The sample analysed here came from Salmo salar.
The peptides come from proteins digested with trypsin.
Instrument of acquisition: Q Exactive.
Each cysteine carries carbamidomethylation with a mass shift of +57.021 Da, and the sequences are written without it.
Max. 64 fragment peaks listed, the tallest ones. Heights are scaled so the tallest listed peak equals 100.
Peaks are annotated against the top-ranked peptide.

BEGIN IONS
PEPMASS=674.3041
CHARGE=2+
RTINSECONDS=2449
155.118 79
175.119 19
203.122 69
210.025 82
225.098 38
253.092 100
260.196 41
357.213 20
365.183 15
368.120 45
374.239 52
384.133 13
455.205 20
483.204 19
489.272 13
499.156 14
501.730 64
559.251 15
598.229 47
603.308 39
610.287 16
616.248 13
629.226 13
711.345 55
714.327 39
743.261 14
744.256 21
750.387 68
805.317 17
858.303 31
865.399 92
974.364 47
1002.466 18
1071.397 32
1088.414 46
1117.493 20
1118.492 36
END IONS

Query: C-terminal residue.
K = lysine.

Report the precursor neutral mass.
1346.594 Da. Working: subtract the proton mass 1.00728 from the m/z, then multiply by 2.

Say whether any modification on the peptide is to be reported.
No modification to report.

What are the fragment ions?
y2 = 260.196; y3 = 374.239; y4 = 489.272; y5 = 603.308; y6 = 750.387; y7 = 865.399; y8 = 1002.466; y8(2+) = 501.730; y9 = 1117.493; y9(2+) = 559.251; b4 = 483.204; b5 = 598.229; b8 = 974.364; b9 = 1088.414; y3-NH3 = 357.213; y10-NH3(2+) = 616.248; b9-NH3 = 1071.397; a2 = 203.122; a4 = 455.205; internal DH-CO = 225.098; internal DH = 253.092; internal DHD = 368.120; internal MDH = 384.133

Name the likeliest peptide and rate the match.
VMDHDFNDNLK
Conf.: secure

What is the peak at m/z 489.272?
m/z 489.272 represents y4, namely the last 4 residues (DNLK), charge 1+.